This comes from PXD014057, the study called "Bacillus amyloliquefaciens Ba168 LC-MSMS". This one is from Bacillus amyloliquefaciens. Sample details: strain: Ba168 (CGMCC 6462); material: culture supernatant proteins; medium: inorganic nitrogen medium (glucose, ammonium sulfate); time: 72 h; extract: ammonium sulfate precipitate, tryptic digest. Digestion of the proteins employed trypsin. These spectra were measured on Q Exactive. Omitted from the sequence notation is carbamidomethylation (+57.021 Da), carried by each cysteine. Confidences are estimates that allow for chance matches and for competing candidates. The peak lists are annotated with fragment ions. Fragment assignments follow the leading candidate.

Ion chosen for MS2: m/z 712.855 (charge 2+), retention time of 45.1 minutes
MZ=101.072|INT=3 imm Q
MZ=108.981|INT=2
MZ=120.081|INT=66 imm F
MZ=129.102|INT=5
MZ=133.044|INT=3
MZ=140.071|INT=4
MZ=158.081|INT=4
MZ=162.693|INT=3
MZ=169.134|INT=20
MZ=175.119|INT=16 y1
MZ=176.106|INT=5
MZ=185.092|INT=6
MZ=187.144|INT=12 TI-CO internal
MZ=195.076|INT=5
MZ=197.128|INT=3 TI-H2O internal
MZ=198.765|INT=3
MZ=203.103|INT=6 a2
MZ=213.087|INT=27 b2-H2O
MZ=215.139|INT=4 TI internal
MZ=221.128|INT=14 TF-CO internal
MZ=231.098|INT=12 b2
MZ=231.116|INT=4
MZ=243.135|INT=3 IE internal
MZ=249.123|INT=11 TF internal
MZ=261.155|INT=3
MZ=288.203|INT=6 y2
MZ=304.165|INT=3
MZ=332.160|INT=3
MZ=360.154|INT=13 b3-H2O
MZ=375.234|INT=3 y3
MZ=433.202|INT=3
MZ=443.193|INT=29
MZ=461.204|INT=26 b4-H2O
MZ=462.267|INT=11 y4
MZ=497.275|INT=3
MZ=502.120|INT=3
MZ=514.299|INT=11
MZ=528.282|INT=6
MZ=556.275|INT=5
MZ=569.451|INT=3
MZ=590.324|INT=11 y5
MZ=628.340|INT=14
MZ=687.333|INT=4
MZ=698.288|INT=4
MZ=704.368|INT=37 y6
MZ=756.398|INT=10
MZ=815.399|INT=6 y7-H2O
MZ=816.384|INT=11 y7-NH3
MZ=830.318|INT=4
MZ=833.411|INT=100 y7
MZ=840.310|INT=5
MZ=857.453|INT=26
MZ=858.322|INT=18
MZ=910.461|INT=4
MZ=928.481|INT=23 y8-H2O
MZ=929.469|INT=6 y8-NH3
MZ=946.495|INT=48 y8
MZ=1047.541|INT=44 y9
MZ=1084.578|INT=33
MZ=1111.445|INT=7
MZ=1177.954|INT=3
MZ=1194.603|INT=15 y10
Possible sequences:
1. ETFTIENQSSIR [0.99]
Elemental formula: C60H97N17O23
Monoisotopic mass: 1423.6943 Da
Explained intensity: 67%
Precursor neutral mass: 1423.695 Da